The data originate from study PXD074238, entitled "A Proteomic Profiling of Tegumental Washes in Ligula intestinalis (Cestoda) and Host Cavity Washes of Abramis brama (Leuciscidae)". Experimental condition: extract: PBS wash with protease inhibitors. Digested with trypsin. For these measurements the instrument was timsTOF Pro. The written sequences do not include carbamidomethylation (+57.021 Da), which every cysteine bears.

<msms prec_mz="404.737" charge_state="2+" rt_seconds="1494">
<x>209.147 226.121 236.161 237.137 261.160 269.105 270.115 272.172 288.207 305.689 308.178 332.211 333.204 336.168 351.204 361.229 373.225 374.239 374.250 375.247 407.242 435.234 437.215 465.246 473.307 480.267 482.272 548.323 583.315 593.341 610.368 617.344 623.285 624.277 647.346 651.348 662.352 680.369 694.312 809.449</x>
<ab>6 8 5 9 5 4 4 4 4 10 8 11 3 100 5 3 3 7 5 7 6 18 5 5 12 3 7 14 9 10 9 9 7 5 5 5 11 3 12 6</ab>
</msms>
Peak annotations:
ion	m/z
int VH	237.137
y2	261.160
y5++	305.689
a3	308.178
b3	336.168
y3	374.239
a4	407.242
b4	435.234
y4	473.307
b5	548.323
y5-NH3	593.341
y5	610.368
b6	662.352
Shortlist: {"[Formyl]-AVHVLNK": "highly likely, 85%", "anything else": "less likely, 15%"}
Theoretical neutral mass: 807.4603 Da
Intensity explained: 59%
Cleavages seen: 5 of 6
Residues whose order the peaks leave open: A1-V2